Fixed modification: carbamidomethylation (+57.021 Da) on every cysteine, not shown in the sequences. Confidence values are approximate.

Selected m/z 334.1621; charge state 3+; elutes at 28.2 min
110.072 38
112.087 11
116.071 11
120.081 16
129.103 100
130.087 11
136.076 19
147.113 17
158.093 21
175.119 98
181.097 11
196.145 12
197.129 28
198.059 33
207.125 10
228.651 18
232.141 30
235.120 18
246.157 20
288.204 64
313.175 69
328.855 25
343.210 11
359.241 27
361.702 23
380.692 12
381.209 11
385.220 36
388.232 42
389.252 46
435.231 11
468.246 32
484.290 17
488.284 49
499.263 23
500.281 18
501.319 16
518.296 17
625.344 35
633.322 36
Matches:
* M[Oxidation]MPHELAR (60%)
* MM[Oxidation]PHELAR (35%)
Species: Bombyx mori
Peak labels, assuming the first: y1 175.119 | y2 246.157 | y3 359.241 | y4 488.284 | y5 625.344 | y5(2+) 313.175 | y6(2+) 361.702 | y1-17 158.093 | Imm-H 110.072 | Imm-R-17 112.087

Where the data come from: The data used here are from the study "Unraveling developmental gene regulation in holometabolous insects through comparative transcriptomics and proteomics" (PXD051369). Sample organism: Bombyx mori. Sample conditions: material: whole animal; time: pupa, day 3 post-pupation; stage: pupa. The enzyme used for digestion was trypsin. Precursors were fragmented using HCD; instrument: Orbitrap Exploris 480.